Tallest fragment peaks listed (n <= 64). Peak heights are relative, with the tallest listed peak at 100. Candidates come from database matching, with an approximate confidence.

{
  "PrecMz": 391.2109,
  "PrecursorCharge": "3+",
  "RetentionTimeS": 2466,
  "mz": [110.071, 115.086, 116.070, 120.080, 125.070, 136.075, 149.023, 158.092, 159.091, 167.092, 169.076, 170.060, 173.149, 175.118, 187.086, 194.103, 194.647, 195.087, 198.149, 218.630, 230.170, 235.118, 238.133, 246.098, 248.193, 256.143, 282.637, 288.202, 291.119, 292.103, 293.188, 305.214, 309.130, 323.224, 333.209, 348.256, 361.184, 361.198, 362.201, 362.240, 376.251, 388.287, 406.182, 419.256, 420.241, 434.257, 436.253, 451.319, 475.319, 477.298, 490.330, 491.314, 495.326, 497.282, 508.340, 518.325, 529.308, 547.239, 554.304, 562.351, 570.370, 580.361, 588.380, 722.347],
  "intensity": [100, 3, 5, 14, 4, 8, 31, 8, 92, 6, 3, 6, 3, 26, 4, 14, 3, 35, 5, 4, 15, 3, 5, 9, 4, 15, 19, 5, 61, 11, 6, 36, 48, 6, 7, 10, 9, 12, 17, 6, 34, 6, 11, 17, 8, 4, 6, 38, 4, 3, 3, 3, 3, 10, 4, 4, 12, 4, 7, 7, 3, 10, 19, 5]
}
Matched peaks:
110.07,Imm-H
159.09,Imm-W
167.09,a2
195.09,b2
291.12,b3-H2O
292.10,b3-NH3
305.21,intact tag
309.13,b3
406.18,b4
451.32,y1
562.35,y2-H2O
580.36,y2
First choice: HGNPWEK[+304.2071]
ID confidence: 98%
Formula: C47[13C]7H79N13[15N]2O14
Calculated mass: 1170.6106 Da
Error: +0.2 ppm
Share of listed intensity explained: 50%
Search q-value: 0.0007
Protein match: Glycogen phosphorylase, liver form (Pygl, Q9ET01)
Position in protein: 186-192

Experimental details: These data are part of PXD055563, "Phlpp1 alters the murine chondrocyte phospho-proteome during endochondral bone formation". Source species: Mus musculus. Experimental condition: material: chondrocytes; extract: total protein (unenriched); fraction: 10. Proteins were digested with trypsin. Run on Orbitrap Fusion Lumos.